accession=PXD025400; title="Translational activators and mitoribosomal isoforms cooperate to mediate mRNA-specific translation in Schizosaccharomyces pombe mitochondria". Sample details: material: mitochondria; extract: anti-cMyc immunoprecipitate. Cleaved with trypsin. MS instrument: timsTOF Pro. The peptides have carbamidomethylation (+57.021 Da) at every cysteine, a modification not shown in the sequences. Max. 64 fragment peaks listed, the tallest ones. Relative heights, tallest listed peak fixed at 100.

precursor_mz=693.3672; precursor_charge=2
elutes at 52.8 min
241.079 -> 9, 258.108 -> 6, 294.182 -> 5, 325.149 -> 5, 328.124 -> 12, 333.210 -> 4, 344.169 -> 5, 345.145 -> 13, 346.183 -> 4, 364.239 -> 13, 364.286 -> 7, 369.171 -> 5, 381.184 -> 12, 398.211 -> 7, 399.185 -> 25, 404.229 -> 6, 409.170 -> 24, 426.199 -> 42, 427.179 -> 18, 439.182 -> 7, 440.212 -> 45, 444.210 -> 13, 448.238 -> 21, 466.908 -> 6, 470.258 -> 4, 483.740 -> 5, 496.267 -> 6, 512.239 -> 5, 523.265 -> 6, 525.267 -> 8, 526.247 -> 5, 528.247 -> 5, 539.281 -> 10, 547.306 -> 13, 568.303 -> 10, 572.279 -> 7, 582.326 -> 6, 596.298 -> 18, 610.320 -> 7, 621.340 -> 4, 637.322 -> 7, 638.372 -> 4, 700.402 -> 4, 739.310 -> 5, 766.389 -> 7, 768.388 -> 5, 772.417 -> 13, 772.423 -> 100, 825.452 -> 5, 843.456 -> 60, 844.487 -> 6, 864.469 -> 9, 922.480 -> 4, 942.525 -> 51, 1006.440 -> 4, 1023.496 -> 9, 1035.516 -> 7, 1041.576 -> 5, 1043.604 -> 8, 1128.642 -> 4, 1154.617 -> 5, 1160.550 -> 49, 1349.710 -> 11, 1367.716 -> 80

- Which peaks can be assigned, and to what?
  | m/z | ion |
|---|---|
| 843.46 | y8 |
| 942.53 | y9 |
| 440.21 | int(PQVD) |
| 426.20 | b4-H2O |
| 448.24 | y4 |
| 596.30 | b6-H2O |
| 427.18 | b4-NH3 |
| 772.42 | y7 |
| 345.15 | b3 |
| 547.31 | y5 |
| 444.21 | b4 |
| 539.28 | int(PQVDV) |
| 241.08 | b2-NH3 |
| 525.27 | b5-H2O |
| 1035.52 | b10-H2O |
| 258.11 | b2 |
| 526.25 | b5-NH3 |
| 825.45 | y8-H2O |
| 1041.58 | y10 |
| 333.21 | y3 |
| 1128.64 | y11 |

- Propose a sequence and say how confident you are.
  QESVVAPQVDVSK
Match confidence: confident

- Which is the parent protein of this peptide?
  ER protein translocation subcomplex subunit sec67 (sec67, O14085), residues 5 to 17.